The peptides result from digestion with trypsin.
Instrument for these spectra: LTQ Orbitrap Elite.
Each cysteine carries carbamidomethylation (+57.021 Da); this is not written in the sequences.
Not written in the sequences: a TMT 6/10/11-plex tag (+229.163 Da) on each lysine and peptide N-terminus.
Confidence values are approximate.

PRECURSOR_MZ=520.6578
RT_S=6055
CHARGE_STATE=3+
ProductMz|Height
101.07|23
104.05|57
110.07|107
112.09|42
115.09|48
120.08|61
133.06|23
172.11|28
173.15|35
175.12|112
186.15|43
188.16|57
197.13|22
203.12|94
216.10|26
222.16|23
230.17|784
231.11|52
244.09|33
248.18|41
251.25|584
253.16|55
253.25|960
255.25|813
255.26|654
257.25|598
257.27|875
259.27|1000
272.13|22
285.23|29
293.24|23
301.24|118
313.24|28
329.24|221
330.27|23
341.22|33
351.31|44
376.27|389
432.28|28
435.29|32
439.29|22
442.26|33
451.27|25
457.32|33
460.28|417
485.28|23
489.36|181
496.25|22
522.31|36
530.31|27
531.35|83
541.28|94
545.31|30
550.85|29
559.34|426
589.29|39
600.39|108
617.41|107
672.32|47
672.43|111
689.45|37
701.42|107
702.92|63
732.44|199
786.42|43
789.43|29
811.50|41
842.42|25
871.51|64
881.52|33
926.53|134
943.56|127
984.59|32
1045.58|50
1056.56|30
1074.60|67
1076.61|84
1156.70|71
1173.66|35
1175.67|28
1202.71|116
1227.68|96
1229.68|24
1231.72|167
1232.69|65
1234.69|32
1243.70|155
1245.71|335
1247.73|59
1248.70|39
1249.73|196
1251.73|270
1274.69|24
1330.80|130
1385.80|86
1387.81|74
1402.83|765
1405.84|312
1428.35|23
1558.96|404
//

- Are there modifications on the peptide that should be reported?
  Negative.

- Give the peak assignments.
  230.17 is whole tag, 559.34 is b3, 460.28 is b2, 376.27 is y1, 329.24 is b1, 732.44 is y4, 489.36 is y2, 926.53 is b6-NH3, 943.56 is b6, 301.24 is a1, 672.43 is b4, 600.39 is y3-NH3, 617.41 is y3, 531.35 is a3, 871.51 is y5-NH3, 104.05 is imm. M, 112.09 is imm. R-NH3, 811.50 is b5-NH3, 442.26 is b2-H2O, 984.59 is y6-NH3, 550.85 is y7^2, 432.28 is a2, 101.07 is imm. Q

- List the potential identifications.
  VMVLRDQIK
Est. probability: 99%
Also possible: none